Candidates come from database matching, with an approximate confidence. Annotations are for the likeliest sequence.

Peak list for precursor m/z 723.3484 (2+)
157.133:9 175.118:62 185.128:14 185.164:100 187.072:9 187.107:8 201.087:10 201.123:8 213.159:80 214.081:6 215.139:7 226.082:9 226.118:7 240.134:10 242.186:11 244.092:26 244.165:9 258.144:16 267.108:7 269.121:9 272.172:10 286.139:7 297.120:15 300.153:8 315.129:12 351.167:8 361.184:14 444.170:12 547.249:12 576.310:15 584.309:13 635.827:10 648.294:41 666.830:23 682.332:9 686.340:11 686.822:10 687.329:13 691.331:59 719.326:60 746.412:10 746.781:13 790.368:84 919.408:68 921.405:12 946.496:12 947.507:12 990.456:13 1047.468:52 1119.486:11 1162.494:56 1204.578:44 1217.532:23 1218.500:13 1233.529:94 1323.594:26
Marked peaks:
175.118  y1
361.184  y3
547.249  y5
648.294  y6
719.326  y7
790.368  y8
919.408  y9
990.456  y10
1047.468  y11
1162.494  y12
1233.529  y13
213.159  b2
351.167  y7-H2O++
185.164  a2
157.133  internal-LA-CO
185.128  internal-LA
187.072  internal-AD
201.087  internal-AE
244.092  internal-ADG
300.153  internal-LAD
315.129  internal-ADGA
Best match: VLADGAEAATGEADR
Conf.: 99%
Share of listed intensity explained: 63% | Bond coverage: 11 of 14 | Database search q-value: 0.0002

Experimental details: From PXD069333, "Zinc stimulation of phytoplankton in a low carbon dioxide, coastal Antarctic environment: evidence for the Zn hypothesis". Experimental condition: organism: marine phytoplankton community (marine metagenome); material: seawater particulate biomass on GFF filter; setting: coastal Antarctic surface ocean, shipboard incubation. The proteins had been digested by trypsin. Mass spectrometer used: Orbitrap Fusion.